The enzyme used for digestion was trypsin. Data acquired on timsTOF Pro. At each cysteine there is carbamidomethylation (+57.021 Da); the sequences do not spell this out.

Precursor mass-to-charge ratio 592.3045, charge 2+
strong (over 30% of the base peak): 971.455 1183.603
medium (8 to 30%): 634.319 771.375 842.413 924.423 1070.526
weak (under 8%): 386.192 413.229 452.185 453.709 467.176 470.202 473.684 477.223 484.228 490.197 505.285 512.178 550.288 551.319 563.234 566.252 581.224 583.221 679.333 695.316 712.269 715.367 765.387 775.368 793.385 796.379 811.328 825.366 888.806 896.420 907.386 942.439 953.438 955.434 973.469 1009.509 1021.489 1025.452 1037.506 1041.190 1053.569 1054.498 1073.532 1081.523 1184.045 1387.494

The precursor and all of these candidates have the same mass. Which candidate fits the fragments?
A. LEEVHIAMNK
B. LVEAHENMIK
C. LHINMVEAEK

B, LVEAHENMIK. Match counts for b and y ions: 2 for A, 12 for B and 2 for C.

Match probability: 0.99
Annotation: 505.285 = y4, 634.319 = y5, 771.375 = y6, 386.192 = y6^2, 842.413 = y7, 971.455 = y8, 1070.526 = y9, 413.229 = b4, 550.288 = b5, 679.333 = b6, 793.385 = b7, 924.423 = b8, 1037.506 = b9, 953.438 = y8-H2O, 477.223 = y8-H2O^2, 775.368 = b7-H2O, 907.386 = b8-NH3, 453.709 = b8-H2O^2, 765.387 = a7, 896.420 = a8, 1009.509 = a9, 1183.603 = precursor, 452.185 = int. AHEN